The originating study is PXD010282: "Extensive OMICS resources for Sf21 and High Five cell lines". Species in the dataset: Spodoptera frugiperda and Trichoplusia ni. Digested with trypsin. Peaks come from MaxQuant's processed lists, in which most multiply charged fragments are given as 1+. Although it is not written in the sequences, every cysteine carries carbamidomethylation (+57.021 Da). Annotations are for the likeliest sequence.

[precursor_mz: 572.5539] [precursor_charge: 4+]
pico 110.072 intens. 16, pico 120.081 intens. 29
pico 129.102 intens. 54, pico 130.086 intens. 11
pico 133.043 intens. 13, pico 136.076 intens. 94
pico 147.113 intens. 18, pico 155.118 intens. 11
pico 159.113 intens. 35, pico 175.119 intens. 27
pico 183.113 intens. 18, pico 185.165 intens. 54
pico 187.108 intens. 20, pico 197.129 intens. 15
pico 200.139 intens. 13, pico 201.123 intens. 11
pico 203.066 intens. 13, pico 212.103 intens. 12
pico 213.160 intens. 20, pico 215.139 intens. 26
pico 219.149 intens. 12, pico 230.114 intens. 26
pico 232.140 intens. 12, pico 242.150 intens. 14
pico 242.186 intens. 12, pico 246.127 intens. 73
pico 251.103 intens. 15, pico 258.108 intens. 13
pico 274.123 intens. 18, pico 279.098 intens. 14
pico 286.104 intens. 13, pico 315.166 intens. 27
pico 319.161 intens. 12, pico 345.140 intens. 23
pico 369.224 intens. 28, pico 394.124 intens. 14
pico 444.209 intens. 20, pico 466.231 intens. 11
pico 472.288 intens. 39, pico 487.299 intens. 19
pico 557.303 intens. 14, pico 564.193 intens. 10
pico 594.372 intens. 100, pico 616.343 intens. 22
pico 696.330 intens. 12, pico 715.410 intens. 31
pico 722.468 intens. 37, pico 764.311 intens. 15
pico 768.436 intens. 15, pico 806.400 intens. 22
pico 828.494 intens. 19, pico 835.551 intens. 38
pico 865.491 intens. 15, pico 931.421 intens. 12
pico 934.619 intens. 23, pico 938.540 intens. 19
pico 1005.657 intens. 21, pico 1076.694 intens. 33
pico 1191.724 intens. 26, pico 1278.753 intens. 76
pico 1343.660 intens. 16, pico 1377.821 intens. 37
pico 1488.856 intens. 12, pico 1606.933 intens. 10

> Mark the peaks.
  136.08 Imm-Y
  159.11 int. VS-CO
  175.12 y1
  183.11 int. TV-H2O
  185.17 int. VL-CO
  187.11 int. VS
  201.12 int. TV
  203.07 int. DS
  212.10 int. TQ-H2O
  213.16 int. VL
  230.11 int. TQ
  242.15 int. AAV
  242.19 int. LK
  251.10 a2
  258.11 int. DAA
  279.10 b2
  315.17 int. QVS
  345.14 int. SDAA
  369.22 y3
  394.12 b3
  564.19 b5-H2O
  594.37 y5
  722.47 y6
  764.31 b7-H2O
  835.55 y7
  934.62 y8
  938.54 y18-H2O++
  1005.66 y9
  1076.69 y10
  1191.72 y11
  1278.75 y12
  1377.82 y13
  1488.86 y14-NH3
  1606.93 y15

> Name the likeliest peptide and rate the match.
YDDSTVTQVSDAAVLKPKPPR, probability 99%